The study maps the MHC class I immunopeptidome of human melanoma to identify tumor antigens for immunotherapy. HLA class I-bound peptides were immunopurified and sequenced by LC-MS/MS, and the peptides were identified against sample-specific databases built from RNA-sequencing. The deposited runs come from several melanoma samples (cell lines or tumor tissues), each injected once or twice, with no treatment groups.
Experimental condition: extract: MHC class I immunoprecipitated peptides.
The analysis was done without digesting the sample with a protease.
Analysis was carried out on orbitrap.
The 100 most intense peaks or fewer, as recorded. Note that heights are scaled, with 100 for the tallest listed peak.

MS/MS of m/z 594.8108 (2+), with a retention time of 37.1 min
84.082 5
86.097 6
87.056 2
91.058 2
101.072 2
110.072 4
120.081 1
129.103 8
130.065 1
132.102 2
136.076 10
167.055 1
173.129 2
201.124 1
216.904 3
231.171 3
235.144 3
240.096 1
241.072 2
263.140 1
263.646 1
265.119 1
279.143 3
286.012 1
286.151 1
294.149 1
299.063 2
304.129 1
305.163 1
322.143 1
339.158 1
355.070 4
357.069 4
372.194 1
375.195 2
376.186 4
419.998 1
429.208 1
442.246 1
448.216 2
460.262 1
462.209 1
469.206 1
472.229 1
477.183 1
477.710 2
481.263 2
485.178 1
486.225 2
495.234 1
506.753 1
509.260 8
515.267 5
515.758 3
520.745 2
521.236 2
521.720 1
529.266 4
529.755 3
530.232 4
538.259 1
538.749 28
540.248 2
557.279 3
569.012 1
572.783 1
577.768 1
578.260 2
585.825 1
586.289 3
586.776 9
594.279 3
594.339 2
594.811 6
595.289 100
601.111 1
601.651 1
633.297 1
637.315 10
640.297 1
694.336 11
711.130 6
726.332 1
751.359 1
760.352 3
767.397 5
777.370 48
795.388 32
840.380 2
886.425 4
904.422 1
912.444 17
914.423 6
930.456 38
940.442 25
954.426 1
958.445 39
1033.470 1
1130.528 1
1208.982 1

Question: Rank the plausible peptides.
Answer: {"RTNHQGTYVL": 0.99}

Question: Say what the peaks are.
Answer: 777.370: b7-18 | 958.445: b8 | 930.456: a8 | 795.388: b7 | 940.442: b8-18 | 694.336: b6 | 637.315: b5 | 136.076: immonium Y | 509.260: b4 | 86.097: immonium L/I | 594.811: prec(2+) | 914.423: y8-17 | 767.397: a7 | 110.072: immonium H | 529.266: b9(2+) | 586.289: prec-17(2+) | 235.144: YV-28 internal | 231.171: y2 | 481.263: a4 | 520.745: b9-17(2+) | 132.102: y1 | 101.072: immonium Q | 87.056: immonium N | 304.129: GTY-18 internal | 265.119: TY internal | 322.143: GTY internal | 263.140: YV internal | 372.194: b3 | 339.158: b6-17(2+)